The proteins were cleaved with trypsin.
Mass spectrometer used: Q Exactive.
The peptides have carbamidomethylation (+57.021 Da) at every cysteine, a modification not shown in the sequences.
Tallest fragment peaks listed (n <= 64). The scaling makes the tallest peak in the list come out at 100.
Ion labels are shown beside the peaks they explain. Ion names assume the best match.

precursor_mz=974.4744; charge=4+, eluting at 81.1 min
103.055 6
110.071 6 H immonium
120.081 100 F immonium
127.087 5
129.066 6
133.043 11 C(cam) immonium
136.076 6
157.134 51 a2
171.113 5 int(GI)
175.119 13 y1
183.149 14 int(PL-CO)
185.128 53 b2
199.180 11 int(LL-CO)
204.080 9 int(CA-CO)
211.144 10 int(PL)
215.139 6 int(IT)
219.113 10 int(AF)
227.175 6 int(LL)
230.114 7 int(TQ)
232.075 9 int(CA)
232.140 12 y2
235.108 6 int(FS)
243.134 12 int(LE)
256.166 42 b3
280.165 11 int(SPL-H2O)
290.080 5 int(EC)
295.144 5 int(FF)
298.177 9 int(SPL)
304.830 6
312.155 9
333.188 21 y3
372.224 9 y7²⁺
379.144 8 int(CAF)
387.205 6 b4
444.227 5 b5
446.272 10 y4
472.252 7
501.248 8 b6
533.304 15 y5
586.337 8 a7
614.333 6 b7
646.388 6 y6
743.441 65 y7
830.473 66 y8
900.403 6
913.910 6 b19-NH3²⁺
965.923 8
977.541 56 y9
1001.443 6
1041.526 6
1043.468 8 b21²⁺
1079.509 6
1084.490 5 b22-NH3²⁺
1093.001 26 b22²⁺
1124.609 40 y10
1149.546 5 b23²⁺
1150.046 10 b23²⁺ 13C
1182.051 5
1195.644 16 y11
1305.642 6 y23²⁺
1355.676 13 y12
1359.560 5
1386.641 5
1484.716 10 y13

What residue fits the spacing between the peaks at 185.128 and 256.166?
The match is alanine (A): gap 71.038, residue mass 71.037.

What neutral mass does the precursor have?
3893.868 Da [(m/z − 1.00728) × 4].

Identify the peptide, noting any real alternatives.
ALAMGGIFGGEHSGVNDETQNVLLECAFFSPLSITGR
Conf.: high, 99%

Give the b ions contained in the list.
b2, b3, b4, b5, b6, b7, b21, b22 and b23.

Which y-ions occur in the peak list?
y1, y2, y3, y4, y5, y6, y7, y8, y9, y10, y11, y12, y13 and y23.

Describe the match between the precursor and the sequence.
Error in ppm: -0.8 (calculated m/z 974.4752).

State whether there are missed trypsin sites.
None were missed.